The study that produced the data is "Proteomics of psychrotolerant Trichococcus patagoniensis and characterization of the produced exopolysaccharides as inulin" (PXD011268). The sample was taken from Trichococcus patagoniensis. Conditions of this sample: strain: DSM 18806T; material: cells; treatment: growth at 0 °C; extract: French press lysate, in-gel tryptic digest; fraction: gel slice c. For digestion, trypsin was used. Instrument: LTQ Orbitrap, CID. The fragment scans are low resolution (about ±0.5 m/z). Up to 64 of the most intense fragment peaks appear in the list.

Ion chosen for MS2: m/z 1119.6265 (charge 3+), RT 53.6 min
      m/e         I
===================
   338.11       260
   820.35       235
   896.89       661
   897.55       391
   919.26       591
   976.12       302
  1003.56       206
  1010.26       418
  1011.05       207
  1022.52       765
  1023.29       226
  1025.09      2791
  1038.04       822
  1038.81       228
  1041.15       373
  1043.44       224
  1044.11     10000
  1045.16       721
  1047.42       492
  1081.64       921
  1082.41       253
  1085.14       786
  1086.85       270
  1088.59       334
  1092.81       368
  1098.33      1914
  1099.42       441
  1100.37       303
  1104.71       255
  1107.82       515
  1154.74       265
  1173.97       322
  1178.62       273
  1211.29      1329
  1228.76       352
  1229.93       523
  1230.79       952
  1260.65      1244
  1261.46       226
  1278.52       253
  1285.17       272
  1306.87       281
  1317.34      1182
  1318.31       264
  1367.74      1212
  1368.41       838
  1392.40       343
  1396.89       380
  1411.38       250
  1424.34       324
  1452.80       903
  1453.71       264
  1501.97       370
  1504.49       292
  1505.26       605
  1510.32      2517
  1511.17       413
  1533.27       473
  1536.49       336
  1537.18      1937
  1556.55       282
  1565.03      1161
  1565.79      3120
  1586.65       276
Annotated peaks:
- 338.11: y2
- 897.55: y7
- 919.26: y15^2+
- 1025.09: y27^3+
- 1038.04: y28-H2O^3+
- 1041.15: y17^2+
- 1044.11: y28^3+ or b20-H2O^2+
- 1081.64: y29^3+
- 1154.74: y19^2+
- 1211.29: y20^2+
- 1230.79: b23^2+
- 1260.65: y21^2+
- 1317.34: y22^2+
- 1367.74: y23^2+
- 1424.34: y24^2+
- 1452.80: y25^2+ or b27^2+
- 1510.32: b28^2+
- 1537.18: y27^2+
- 1565.79: y28^2+
Candidates:
1. NIGPAGLTIVIVKEDLIQTENKLPSM(ox)LDYR | 90%
Calculated monoisotopic mass: 3355.8061 Da
Share of listed intensity explained: 62%
Bonds covered: 13 of 29
Protein: Phosphoserine aminotransferase (serC, A0A2T5IN74)
Residues: 196-225
Species: Trichococcus patagoniensis